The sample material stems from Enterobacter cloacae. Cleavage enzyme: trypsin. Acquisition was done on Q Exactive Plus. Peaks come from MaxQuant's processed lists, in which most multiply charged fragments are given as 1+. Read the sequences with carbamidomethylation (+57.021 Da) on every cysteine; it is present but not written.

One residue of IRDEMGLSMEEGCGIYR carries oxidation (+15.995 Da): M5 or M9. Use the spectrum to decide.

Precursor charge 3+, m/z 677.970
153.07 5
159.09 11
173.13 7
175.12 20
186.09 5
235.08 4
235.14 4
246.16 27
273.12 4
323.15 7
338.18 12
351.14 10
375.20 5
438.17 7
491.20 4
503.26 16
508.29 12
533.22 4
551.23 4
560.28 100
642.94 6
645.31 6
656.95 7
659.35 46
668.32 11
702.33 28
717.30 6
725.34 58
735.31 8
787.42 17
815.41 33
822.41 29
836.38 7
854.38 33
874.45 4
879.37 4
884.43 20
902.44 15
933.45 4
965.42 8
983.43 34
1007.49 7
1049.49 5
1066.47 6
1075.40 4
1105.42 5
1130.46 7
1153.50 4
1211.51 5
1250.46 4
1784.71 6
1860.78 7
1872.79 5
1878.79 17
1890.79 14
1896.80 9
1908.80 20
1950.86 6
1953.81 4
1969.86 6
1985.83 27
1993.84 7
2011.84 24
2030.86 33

Agreement with b6 at 702.33, b7 at 815.41 and b8 at 902.44 is found for M9 but not for M5. Localized to M9: IRDEMGLSM[+15.9949]EEGCGIYR.

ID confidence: confident
Identified fragments:
ion	m/z
y1	175.12
y2	338.18
y4	508.29
b5	645.31
y5	668.32
b6	702.33
y6	725.34
b7	815.41
y7-H2O	836.38
y7	854.38
a8	874.45
b8-H2O	884.43
b8	902.44
y8-H2O	965.42
y8	983.43
b9	1049.49
y9-CH4SO	1066.47
y9	1130.46
y10-CH4SO	1153.50